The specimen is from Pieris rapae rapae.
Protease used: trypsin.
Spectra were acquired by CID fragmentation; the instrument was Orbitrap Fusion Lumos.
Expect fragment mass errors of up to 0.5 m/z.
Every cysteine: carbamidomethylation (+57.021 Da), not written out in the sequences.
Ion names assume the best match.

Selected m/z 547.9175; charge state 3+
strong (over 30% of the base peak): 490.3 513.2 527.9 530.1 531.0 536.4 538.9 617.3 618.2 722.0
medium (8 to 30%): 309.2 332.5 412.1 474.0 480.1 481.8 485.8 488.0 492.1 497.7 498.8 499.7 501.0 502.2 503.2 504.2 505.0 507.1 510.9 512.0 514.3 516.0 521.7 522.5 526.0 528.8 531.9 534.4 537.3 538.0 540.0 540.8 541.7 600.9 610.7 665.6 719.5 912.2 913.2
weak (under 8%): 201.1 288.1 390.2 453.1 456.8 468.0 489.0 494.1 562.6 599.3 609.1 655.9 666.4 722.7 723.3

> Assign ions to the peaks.
288.1	y2
617.3	y5
309.2	y5²⁺
480.1	y8²⁺
610.7	y10²⁺
912.2	b7
456.8	b7²⁺
513.2	b8²⁺
599.3	y5-H2O
618.2	y5+i

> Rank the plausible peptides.
1. EYEFDNNIDDVIR (confidence 99%)

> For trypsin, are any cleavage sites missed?
No missed sites.

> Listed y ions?
y2, y5, y8 and y10.

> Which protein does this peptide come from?
Uncharacterized protein (A0A220K8M7), residues 161 to 173 (shared; other genes: 1).